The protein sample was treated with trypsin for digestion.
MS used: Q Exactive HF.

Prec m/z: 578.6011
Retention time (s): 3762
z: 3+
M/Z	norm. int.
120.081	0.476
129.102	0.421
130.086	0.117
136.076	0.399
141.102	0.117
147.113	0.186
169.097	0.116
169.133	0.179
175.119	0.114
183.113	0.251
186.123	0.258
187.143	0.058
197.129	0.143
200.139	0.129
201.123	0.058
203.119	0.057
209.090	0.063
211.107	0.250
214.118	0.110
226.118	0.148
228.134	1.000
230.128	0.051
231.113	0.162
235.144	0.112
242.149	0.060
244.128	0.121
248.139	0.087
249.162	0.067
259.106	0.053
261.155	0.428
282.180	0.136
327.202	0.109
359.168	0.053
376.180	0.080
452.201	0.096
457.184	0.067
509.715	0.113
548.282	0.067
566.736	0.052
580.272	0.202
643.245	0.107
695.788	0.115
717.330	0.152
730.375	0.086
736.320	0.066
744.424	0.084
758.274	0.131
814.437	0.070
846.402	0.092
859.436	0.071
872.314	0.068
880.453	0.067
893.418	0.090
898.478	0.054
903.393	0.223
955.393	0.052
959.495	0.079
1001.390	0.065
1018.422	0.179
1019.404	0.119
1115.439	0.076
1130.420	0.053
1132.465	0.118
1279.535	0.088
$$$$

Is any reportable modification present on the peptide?
Yes, the following: deamidation on N7.

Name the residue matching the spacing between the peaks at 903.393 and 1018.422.
Observed difference: 115.029. Matching residue: asparagine (N) with deamidation. Residue mass: 115.027.

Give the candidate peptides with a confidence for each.
INVQFNN(deam)GEHGFDNK [near certain, 99%]

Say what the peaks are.
120.081,immonium F
129.102,y1-H2O
130.086,y1-NH3
147.113,y1
186.123,NV-CO internal
200.139,a2
211.107,b2-NH3
214.118,NV internal
228.134,b2
244.128,y2-NH3
261.155,y2
327.202,b3
359.168,y6++
376.180,y3
452.201,y8++
457.184,HGFD internal
509.715,y9++
566.736,y10++
580.272,y5
695.788,y12-NH3++
717.330,y6
903.393,y8
1001.390,y9-NH3
1018.422,y9
1115.439,y10-NH3
1132.465,y10
1279.535,y11

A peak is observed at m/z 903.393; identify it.
Assignment for m/z 903.393: y8, i.e. the last 8 residues (GEHGFDNK), charge 1+.

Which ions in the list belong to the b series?
b2 and b3.